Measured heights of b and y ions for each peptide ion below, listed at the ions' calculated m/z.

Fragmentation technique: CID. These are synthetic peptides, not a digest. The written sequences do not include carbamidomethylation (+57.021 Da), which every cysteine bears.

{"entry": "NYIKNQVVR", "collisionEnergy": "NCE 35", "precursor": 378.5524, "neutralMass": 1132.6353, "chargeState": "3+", "peak_mz": [175.119, 251.161, 274.187, 278.114, 308.182, 317.171, 372.230, 373.256, 391.198, 428.772, 430.735, 501.314, 510.303, 615.357], "I": [2.0, 5.0, 14.0, 18.0, 2.0, 12.0, 23.0, 4.0, 3.0, 100.0, 3.0, 3.0, 9.0, 2.0], "assignment": ["y1", "y4++", "y2", "b2", "y5++", "b5++", "y6++", "y3", "b3", "y7++", "b7++", "y4", "y8++", "y5"]}

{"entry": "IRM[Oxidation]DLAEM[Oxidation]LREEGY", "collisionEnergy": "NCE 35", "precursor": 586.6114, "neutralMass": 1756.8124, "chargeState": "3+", "peak_mz": [182.081, 239.103, 266.631, 270.192, 323.173, 327.148, 358.692, 368.145, 383.690, 417.228, 423.213, 457.208, 497.188, 521.729, 532.255, 553.273, 557.248, 613.790, 631.323, 645.339, 653.289, 671.303, 695.844, 716.376, 744.821, 760.366, 766.373, 788.877, 822.871, 845.419, 913.408, 992.454, 1042.451], "I": [5.0, 11.0, 1.0, 1.0, 2.0, 2.0, 5.0, 3.0, 5.0, 3.0, 6.0, 13.0, 29.0, 14.0, 4.0, 17.0, 7.0, 2.0, 11.0, 6.0, 14.0, 5.0, 11.0, 7.0, 2.0, 100.0, 10.0, 98.0, 4.0, 4.0, 5.0, 2.0, 2.0], "assignment": ["y1", "y2", "b4++", "b2", "b5++", "y5++", "b6++", "y3", "y6++", "b3", "b7++", "y7++", "y4", "y8++", "b4", "b9++", "y9++", "y10++", "b10++", "b5", "y5", "y11++", "b11++", "b6", "y12++", "b12++", "y6", "b13++", "y13++", "b7", "y7", "b8", "y8"]}

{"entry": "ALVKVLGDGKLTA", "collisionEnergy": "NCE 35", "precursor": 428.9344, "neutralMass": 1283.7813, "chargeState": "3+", "peak_mz": [185.128, 284.197, 302.669, 312.726, 331.179, 341.237, 387.721, 398.750, 412.292, 489.303, 501.303, 511.360, 550.837, 598.374, 604.330, 607.379, 624.444, 661.352, 681.466], "I": [13.0, 2.0, 2.0, 4.0, 2.0, 5.0, 1.0, 2.0, 4.0, 3.0, 12.0, 2.0, 100.0, 6.0, 2.0, 5.0, 3.0, 4.0, 1.0], "assignment": ["b2", "b3", "y6++", "b6++", "y7++", "b7++", "y8++", "b8++", "b4", "y5", "y10++", "b5", "y11++", "b12++", "y6", "y12++", "b6", "y7", "b7"]}

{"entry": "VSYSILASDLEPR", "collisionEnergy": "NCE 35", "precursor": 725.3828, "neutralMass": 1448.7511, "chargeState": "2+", "peak_mz": [272.172, 401.214, 437.203, 514.298, 550.287, 550.801, 629.325, 632.333, 663.371, 675.849, 716.357, 734.408, 787.394, 821.440, 900.479, 936.467, 1013.563, 1049.551, 1100.595, 1178.594, 1275.647], "I": [70.0, 37.0, 3.0, 21.0, 15.0, 3.0, 32.0, 8.0, 18.0, 1.0, 100.0, 4.0, 64.0, 7.0, 81.0, 14.0, 12.0, 30.0, 6.0, 72.0, 2.0], "assignment": ["y2", "y3", "b4", "y4", "b5", "y10++", "y5", "y11++", "b6", "y12++", "y6", "b7", "y7", "b8", "y8", "b9", "y9", "b10", "y10", "b11", "b12"]}

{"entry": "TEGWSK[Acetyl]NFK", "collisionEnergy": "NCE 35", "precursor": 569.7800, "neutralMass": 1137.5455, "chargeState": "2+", "peak_mz": [231.098, 288.119, 294.181, 408.224, 454.735, 474.198, 519.256, 561.230, 578.330, 665.362, 731.336, 845.379, 851.441, 908.462, 992.447], "I": [23.0, 6.0, 3.0, 6.0, 6.0, 13.0, 3.0, 28.0, 7.0, 46.0, 1.0, 1.0, 10.0, 100.0, 3.0], "assignment": ["b2", "b3", "y2", "y3", "y7++", "b4", "y8++", "b5", "y4", "y5", "b6", "b7", "y6", "y7", "b8"]}

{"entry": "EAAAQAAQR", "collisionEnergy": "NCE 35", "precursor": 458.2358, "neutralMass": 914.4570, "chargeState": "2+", "peak_mz": [175.119, 201.087, 223.130, 272.124, 287.159, 303.178, 322.677, 343.161, 358.196, 374.215, 393.714, 445.252, 471.220, 542.257, 573.310, 613.294, 644.347, 715.385, 741.353], "I": [43.0, 14.0, 3.0, 7.0, 11.0, 33.0, 23.0, 7.0, 35.0, 50.0, 14.0, 100.0, 11.0, 9.0, 55.0, 11.0, 12.0, 9.0, 7.0], "assignment": ["y1", "b2", "y4++", "b3", "y5++", "y2", "y6++", "b4", "y7++", "y3", "y8++", "y4", "b5", "b6", "y5", "b7", "y6", "y7", "b8"]}

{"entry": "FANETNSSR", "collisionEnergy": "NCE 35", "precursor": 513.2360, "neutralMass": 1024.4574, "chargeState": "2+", "peak_mz": [175.119, 219.113, 262.151, 333.156, 347.162, 349.183, 404.183, 439.702, 462.198, 463.226, 563.246, 564.274, 677.289, 693.316, 807.359, 851.353, 878.396], "I": [10.0, 31.0, 7.0, 8.0, 1.0, 13.0, 36.0, 6.0, 24.0, 33.0, 6.0, 77.0, 2.0, 26.0, 100.0, 3.0, 10.0], "assignment": ["y1", "b2", "y2", "b3", "y6++", "y3", "y7++", "y8++", "b4", "y4", "b5", "y5", "b6", "y6", "y7", "b8", "y8"]}

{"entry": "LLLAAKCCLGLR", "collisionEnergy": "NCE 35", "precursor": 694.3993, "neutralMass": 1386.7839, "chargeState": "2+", "peak_mz": [227.175, 288.203, 340.259, 345.224, 411.297, 453.736, 458.309, 482.334, 489.255, 524.773, 581.315, 610.429, 618.339, 637.857, 770.459, 778.370, 906.465, 930.490, 977.502, 1043.574, 1048.539, 1100.595, 1161.623, 1213.680], "I": [14.0, 2.0, 11.0, 9.0, 8.0, 6.0, 6.0, 12.0, 10.0, 34.0, 98.0, 3.0, 17.0, 24.0, 5.0, 100.0, 63.0, 3.0, 64.0, 6.0, 41.0, 2.0, 17.0, 6.0], "assignment": ["b2", "y2", "b3", "y3", "b4", "y7++", "y4", "b5", "y8++", "y9++", "y10++", "b6", "y5", "y11++", "b7", "y6", "y7", "b8", "y8", "b9", "y9", "b10", "y10", "b11"]}

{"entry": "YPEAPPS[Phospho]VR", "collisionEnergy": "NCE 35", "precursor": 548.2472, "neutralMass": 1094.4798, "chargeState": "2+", "peak_mz": [175.119, 261.123, 269.623, 274.187, 318.149, 353.668, 390.166, 418.189, 441.186, 461.203, 466.716, 538.238, 558.256, 635.291, 655.309, 706.328, 822.307, 835.371, 921.375, 932.424], "I": [5.0, 33.0, 8.0, 31.0, 25.0, 3.0, 31.0, 54.0, 13.0, 100.0, 57.0, 15.0, 3.0, 83.0, 2.0, 28.0, 5.0, 12.0, 5.0, 2.0], "assignment": ["y1", "b2", "y4++", "y2", "y5++", "y6++", "b3", "y7++", "y3", "b4", "y8++", "y4", "b5", "y5", "b6", "y6", "b7", "y7", "b8", "y8"]}